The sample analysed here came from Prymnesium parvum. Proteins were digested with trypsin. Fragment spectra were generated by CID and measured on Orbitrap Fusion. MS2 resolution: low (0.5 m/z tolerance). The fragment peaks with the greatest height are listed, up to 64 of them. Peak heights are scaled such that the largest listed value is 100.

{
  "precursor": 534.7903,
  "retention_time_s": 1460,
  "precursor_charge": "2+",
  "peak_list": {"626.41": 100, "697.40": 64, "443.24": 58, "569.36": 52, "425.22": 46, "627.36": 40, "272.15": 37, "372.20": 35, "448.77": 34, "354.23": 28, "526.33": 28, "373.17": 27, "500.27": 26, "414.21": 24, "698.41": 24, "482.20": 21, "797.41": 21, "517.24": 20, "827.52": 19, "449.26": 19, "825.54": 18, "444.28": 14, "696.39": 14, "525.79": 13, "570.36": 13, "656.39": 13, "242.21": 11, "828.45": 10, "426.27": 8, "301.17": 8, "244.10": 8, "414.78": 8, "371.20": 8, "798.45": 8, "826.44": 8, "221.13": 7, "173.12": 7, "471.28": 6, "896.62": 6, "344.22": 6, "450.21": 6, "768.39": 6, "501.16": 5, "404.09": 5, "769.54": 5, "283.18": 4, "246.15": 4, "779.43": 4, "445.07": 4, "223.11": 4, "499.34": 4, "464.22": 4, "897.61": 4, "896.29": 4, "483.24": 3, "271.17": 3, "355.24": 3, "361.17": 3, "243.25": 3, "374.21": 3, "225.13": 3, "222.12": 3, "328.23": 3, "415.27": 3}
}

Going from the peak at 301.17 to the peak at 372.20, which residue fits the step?
The difference is 71.03, which corresponds to alanine (A), residue mass 71.04.

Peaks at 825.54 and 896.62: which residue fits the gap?
gap=71.08; residue=alanine (A); residue mass=71.04

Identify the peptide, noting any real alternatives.
1) TAAGAAGPVTPR, 0.99

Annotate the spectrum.
173.12 (b2+), 244.10 (b3+), 272.15 (y2+), 283.18 (b4-H2O+), 301.17 (b4+), 344.22 (a5+), 354.23 (b5-H2O+), 372.20 (b5+), 425.22 (b6-H2O+), 426.27 (b6-H2O+ iso1), 443.24 (b6+), 444.28 (b6+ iso1), 448.77 (y10++), 482.20 (b7-H2O+), 483.24 (b7-H2O+ iso1), 500.27 (b7+), 501.16 (b7+ iso1), 525.79 (prec-H2O++), 569.36 (y5+), 570.36 (y5+ iso1), 626.41 (y6+), 627.36 (y6+ iso1), 696.39 (b9+), 697.40 (y7+), 698.41 (y7+ iso1), 768.39 (y8+), 779.43 (b10-H2O+), 797.41 (b10+), 798.45 (b10+ iso1), 825.54 (y9+), 826.44 (y9+ iso1), 896.62 (y10+), 897.61 (y10+ iso1)

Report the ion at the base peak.
For m/z 626.41, the assignment is y6+: the last 6 residues (GPVTPR), charge 1+.

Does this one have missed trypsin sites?
Missed sites: 0.

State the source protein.
Pyruvate carboxylase (AB1Y20_000691, A0AB34K658), residues 530 to 541.